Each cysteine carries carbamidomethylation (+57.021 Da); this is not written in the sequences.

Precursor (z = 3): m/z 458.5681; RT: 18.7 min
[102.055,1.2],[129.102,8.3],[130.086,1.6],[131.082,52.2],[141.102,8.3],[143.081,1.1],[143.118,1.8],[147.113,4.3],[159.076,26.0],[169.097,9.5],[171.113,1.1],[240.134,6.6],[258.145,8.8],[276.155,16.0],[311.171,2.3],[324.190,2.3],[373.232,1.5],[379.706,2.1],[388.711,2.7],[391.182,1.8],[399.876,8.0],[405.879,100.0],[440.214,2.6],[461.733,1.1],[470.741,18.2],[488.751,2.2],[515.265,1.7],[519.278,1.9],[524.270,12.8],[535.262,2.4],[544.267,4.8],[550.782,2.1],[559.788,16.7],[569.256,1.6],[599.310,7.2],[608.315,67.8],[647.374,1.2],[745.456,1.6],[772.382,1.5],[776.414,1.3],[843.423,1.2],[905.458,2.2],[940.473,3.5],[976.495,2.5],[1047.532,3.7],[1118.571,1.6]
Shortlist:
* SAPAAAEEKKDEK (secure, 99%)
Share of listed intensity explained: 89% | Backbone bonds with an ion: 11 of 12 | Protein: Large ribosomal subunit protein P2 (RPLP2, P05387) | Position in protein: 86-98 | Precursor neutral mass: 1372.682 Da
Assigned peaks: y1+ +K = 147.113, y2+ +E = 276.155, y3+ +D = 391.182, y4+ +K = 519.278, y5+ +K = 647.374, y5++ = 324.190, y6+ +E = 776.414, y6++ = 388.711, y7+ +E = 905.458, y8+ +A = 976.495, y8++ = 488.751, y9+ +A = 1047.532, y9++ = 524.270, y10+ +A = 1118.571, y10++ = 559.788, y11++ +P = 608.315, y11+++ = 405.879, b2+ +SA = 159.076, y1-H2O+ = 129.102, y1-NH3+ = 130.086, y2-H2O+ = 258.145, y6-H2O++ = 379.706, y9-H2O++ = 515.265, y10-H2O++ = 550.782, y11-H2O++ = 599.310, a2+ = 131.082, int AP-CO = 141.102, int AA = 143.081, int AP = 169.097, int APA = 240.134, int APAA = 311.171, int PAAAE = 440.214, int PAAAEE = 569.256, imm E = 102.055

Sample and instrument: Species of origin: Homo sapiens. Sample details: material: cells; strain: 143B.TK- and its rho0 derivative (mixed); method: SILAC labelling, Q Exactive; silac mix: rho0 cells versus parental 143B.TK- cells. Fragmentation: HCD.